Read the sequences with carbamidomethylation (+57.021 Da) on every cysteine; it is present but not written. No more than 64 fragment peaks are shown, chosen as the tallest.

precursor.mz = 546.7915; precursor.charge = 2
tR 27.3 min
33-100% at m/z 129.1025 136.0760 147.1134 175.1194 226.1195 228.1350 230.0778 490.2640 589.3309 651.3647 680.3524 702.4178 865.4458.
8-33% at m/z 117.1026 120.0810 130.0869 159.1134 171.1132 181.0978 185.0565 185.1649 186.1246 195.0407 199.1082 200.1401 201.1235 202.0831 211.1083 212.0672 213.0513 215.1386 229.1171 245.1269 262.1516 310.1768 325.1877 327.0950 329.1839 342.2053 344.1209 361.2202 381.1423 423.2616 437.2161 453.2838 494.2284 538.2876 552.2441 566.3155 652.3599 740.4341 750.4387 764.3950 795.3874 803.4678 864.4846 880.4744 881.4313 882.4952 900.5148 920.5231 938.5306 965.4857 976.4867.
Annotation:
  175.12 y1
  437.22 y3
  552.24 y4
  764.40 y6
  865.45 y7
  228.14 b2
  329.18 b3
  976.49 y8-NH3
  211.11 b2-NH3
  200.14 a2
  120.08 F immonium
Putative peptide: VQTIVDFDR [98%]
Mods: none
Formula: C48H77N13O16
Theoretical neutral mass: 1091.5611 Da
Backbone bonds with an ion: 5 of 8
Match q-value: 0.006
Measured neutral mass: 1091.568 Da
Probably co-isolated: KVPQVSTPTLVEVSR/3 at m/z 547.32, with y2 262.15, y3 361.22, b4 453.28, y4 490.26, y5 589.33, y6 702.42, b7 740.43, y7 803.47, y8 900.51, b9 938.53

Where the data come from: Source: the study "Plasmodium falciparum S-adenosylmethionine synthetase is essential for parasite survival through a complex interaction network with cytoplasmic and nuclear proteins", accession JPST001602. Recorded for this sample: organism: Plasmodium falciparum; strain: NF54; extract: streptavidin pull-down of biotinylated proteins; method: nanoLC-MS/MS Orbitrap Exploris 480 DDA positive mode. Proteins were subjected to digestion with trypsin. Peptides were fragmented with HCD.